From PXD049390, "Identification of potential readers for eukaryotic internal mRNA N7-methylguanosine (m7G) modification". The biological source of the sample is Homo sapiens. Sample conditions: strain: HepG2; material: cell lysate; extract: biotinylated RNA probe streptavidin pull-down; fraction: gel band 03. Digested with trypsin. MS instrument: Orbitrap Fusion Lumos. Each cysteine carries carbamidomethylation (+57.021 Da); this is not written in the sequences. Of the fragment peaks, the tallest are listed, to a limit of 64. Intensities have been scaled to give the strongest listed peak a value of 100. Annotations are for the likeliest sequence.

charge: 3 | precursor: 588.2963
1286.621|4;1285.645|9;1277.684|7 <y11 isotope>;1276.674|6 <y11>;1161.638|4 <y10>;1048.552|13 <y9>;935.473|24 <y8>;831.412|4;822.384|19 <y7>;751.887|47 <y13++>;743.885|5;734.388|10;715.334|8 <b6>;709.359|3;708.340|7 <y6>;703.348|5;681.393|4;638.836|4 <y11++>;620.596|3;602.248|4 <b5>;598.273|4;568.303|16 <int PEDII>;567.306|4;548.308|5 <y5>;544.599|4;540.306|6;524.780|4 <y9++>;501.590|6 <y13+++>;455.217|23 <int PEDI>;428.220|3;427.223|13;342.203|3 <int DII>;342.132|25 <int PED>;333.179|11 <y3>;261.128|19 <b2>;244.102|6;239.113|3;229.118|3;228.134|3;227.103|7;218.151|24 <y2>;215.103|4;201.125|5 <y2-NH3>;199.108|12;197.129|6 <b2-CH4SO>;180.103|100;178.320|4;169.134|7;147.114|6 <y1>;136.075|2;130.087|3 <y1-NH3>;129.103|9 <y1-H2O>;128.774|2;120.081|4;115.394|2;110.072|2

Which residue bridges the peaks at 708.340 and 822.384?
Gap of 114.044 observed, consistent with residue mass 114.043 for asparagine (N).

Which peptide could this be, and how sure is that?
#1 IM(+15.99)PEDIIINCSKDAK 0.99